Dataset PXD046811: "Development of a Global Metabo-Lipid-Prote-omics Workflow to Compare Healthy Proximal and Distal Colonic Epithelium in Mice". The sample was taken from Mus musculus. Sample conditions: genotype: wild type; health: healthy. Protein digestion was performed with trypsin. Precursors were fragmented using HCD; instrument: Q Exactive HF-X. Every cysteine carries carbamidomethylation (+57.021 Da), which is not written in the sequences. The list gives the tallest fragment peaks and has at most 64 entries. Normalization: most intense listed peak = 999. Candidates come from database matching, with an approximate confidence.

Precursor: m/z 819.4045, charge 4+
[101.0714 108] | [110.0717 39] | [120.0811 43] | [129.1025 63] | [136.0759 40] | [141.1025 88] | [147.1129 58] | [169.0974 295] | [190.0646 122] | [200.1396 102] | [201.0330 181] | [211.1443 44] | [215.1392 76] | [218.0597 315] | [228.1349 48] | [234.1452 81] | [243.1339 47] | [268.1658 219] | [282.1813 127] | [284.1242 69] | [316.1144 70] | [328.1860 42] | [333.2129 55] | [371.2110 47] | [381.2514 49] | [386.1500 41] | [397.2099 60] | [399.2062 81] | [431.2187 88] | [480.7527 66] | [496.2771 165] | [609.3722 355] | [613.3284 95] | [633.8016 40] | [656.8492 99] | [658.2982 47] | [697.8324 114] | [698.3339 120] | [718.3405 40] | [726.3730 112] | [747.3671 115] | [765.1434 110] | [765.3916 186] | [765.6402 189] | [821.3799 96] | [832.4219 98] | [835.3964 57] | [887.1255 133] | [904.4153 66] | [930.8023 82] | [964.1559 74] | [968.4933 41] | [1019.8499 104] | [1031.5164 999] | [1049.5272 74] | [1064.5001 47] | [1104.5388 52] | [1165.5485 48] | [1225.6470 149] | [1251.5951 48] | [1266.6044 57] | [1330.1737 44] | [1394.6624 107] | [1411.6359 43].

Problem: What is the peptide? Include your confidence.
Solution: {"GCPAVMPIDHVYGTLGIVGATTTQHYSDVSK": 0.99}

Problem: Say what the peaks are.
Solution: y1 +K 147.1129, y2 +S 234.1452, y3 +V 333.2129, y6 +YSD 698.3339, y7 +H 835.3964, y9 +TQ 1064.5001, y10 +T 1165.5485, y11 +T 1266.6044, y11(2+) 633.8016, y13 +GA 1394.6624, y13(2+) 697.8324, y14(2+) +V 747.3671, y16(2+) +GI 832.4219, y20(2+) 1049.5272, y25(2+) 1330.1737, y25(3+) 887.1255, y26(3+) +M 930.8023, y29(3+) +PAV 1019.8499, y29(4+) 765.1434, b2 +GC 218.0597, b4 +PA 386.1500, y1-18 129.1025, y4-17 431.2187, a2 190.0646, VGA internal 228.1349, PAV internal 268.1658, PAVM internal 399.2062, imm. Q 101.0714, imm. H 110.0717, imm. Y 136.0759, y29(4+) iso1 765.3916, y29(4+) iso2 765.6402